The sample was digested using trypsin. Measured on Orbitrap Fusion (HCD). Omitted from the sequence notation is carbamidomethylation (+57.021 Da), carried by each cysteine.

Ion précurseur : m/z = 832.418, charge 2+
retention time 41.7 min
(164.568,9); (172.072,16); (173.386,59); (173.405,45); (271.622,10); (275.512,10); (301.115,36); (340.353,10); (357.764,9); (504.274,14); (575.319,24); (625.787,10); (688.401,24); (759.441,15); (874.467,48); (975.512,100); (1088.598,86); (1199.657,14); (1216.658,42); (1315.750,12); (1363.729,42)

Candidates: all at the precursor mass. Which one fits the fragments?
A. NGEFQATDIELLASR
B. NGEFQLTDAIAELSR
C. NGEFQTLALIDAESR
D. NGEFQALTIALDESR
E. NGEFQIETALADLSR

Answer: B
Number of matched b and y ions: 6 for A, 11 for B, 6 for C, 5 for D and 6 for E.

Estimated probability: 0.99
Fragment assignments: b2 172.072, b3 301.115, y4 504.274, y5 575.319, y6 688.401, y7 759.441, y8 874.467, y9 975.512, y10 1088.598, y11 1216.658, y12 1363.729